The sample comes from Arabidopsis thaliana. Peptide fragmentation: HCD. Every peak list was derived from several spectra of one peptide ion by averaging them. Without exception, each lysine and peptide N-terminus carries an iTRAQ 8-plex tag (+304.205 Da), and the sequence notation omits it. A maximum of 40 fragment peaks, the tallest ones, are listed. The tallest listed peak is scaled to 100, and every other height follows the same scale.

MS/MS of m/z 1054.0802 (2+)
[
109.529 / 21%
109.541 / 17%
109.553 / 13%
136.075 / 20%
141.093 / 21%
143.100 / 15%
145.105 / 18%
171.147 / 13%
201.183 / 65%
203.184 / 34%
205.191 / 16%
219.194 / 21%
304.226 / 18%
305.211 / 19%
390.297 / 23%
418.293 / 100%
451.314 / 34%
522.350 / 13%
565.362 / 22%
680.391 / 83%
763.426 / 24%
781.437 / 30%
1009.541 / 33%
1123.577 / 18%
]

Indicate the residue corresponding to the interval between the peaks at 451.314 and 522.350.
Spacing 71.036 -> alanine (A), residue mass 71.037.

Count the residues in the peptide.
It contains 13 residues.

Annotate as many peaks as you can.
y_1: 451.314
y_2: 522.350
b_1: 418.293
b_2: 565.362
b_3: 680.391
b_4: 781.437
b_6: 1009.541
b_7: 1123.577
b_4-H2O: 763.426
a_1: 390.297
Y immonium: 136.075
intact tag: 305.211

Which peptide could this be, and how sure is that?
LFDTIDNLDYAAK
Conf.: 99%

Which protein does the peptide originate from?
Oxygen-evolving enhancer protein 3-1, chloroplastic (PSBQ1, Q9XFT3), residues 186 to 198.

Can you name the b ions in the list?
b1, b2, b3, b4, b6 and b7.